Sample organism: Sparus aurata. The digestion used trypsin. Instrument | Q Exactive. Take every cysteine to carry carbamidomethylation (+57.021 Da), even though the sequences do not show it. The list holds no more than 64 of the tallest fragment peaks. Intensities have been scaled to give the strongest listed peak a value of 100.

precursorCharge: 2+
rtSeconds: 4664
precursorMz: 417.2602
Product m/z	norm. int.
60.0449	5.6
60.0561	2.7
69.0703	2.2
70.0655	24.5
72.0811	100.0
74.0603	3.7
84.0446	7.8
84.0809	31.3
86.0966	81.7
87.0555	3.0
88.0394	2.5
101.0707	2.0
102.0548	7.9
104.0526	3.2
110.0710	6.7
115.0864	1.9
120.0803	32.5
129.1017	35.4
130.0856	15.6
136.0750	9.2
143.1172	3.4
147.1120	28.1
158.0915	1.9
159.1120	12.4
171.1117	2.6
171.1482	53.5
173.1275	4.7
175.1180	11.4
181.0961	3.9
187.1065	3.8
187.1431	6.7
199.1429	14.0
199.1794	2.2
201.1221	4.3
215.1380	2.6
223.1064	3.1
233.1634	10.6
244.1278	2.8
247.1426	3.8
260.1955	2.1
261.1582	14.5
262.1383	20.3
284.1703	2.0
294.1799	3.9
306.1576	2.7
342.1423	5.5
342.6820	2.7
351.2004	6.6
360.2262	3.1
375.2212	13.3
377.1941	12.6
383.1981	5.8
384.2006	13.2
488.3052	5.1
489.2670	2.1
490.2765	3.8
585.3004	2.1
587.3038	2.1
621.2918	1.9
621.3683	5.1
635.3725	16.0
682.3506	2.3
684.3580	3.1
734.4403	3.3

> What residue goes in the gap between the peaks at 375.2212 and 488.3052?
Here the gap is 113.0840, a match for leucine or isoleucine (L/I) with its residue mass of 113.0841.

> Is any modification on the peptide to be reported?
No.

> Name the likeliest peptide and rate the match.
VVFLIDK
Conf.: 0.99
Other candidates: none found

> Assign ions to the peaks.
- 147.1120: y1
- 262.1383: y2
- 375.2212: y3
- 488.3052: y4
- 635.3725: y5
- 734.4403: y6
- 199.1429: b2
- 129.1017: y1-H2O
- 130.0856: y1-NH3
- 244.1278: y2-H2O
- 171.1482: a2
- 233.1634: int. FL-CO
- 247.1426: int. VF
- 261.1582: int. FL
- 360.2262: int. VFL
- 489.2670: int. FLID
- 72.0811: immonium V
- 84.0809: immonium K-NH3
- 86.0966: immonium L/I
- 88.0394: immonium D
- 120.0803: immonium F

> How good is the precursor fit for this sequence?
The calculated m/z is 417.2602, so the error is 0.0 ppm.

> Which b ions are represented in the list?
b2.

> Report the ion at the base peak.
m/z 72.0811 = immonium V; the immonium ion of valine.

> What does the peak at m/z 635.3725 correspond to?
That peak, m/z 635.3725, is y5: the last 5 residues (FLIDK), charge 1+.